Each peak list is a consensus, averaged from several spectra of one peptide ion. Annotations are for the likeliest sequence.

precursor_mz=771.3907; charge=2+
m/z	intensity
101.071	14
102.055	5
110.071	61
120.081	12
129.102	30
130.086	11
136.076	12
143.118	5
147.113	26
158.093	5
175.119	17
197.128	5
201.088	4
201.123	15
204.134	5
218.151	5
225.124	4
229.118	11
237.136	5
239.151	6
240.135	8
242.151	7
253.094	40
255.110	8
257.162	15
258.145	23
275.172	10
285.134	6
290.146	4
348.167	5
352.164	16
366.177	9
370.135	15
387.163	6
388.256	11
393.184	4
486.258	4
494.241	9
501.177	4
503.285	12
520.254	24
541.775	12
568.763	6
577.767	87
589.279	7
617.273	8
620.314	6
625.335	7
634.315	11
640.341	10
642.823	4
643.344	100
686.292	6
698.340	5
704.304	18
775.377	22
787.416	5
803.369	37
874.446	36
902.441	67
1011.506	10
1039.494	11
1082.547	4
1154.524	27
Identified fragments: 147.11: y1 | 275.17: y2 | 388.26: y3 | 503.29: y4 | 640.34: y5 | 387.16: b3 | 617.27: b5 | 704.30: b6 | 803.37: b7 | 902.44: b8 | 1039.49: b9 | 520.25: b9++ | 1154.52: b10 | 577.77: b10++ | 634.32: b11++ | 698.34: b12++ | 129.10: y1-H2O | 130.09: y1-NH3 | 257.16: y2-H2O | 258.15: y2-NH3 | 486.26: y4-NH3 | 255.11: b2-NH3 | 370.14: b3-NH3 | 501.18: b4-NH3 | 686.29: b6-H2O | 393.18: b7-H2O++ | 568.76: b10-H2O++ | 589.28: a5 | 775.38: a7 | 874.45: a8 | 1011.51: a9 | 201.12: internal DL-CO | 229.12: internal DL | 237.14: internal VH | 242.15: internal LQ | 253.09: internal HD | 352.16: internal VHD | 366.18: internal HDL | 494.24: internal HDLQ | 101.07: immonium Q | 110.07: immonium H
Putative IDs:
  DRDMVSVVHDLQK (prob. 99%)
Modified residues: none
Formula: C64H108N20O22S
Calculated monoisotopic mass: 1540.7668 Da
Share of listed intensity explained: 76%
Protein match: Cation efflux system protein CusA (cusA, P38054)
Location: 830-842
Organism: Escherichia coli
Order taken from the database: D1-D3, M4-V5

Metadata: Organism of origin: Escherichia coli. The fragments were produced by HCD.